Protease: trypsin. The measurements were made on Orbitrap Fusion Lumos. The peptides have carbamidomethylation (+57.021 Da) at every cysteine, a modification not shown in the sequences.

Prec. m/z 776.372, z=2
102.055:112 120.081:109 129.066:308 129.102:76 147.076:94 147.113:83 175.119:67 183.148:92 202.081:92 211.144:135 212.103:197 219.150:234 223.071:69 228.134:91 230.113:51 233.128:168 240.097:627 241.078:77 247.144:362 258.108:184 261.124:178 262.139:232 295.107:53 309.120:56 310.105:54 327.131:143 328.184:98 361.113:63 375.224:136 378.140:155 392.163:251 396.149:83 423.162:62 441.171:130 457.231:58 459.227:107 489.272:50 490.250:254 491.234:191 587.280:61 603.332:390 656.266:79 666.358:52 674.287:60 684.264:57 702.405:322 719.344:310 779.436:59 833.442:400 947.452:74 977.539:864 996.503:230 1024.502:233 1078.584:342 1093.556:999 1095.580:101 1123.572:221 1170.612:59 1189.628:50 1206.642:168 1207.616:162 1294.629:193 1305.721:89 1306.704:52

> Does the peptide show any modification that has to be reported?
Modifications to report: none.

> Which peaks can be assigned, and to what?
y1 +K 147.113, y2 +D 262.139, y3 +I 375.224, y4 +D 490.250, y5 +L 603.332, y6 +V 702.405, y7 +M 833.442, y8 +Y 996.503, y9 +P 1093.556, y11 +SN 1294.629, b2 +EQ 258.108, y1-H2O 129.102, b2-H2O 240.097, b3-H2O 327.131, b4-H2O 441.171, a1 102.055, a2 230.113, SN internal 202.081, NP internal 212.103, PY-CO internal 233.128, PY internal 261.124, VLD internal 328.184, PYM internal 392.163, LDID internal 457.231, MVLD internal 459.227, PYMV internal 491.234, PYMVLD internal 719.344

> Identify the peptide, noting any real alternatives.
1) EQSNPYMVLDIDK - near certain
Looks chimeric with: VFVQTPTINYTLR/2 at m/z 776.43, with y1 175.119, b2 247.144, y5 666.358, y6 779.436, y8 977.539, y9 1078.584, y10 1206.642, y11 1305.721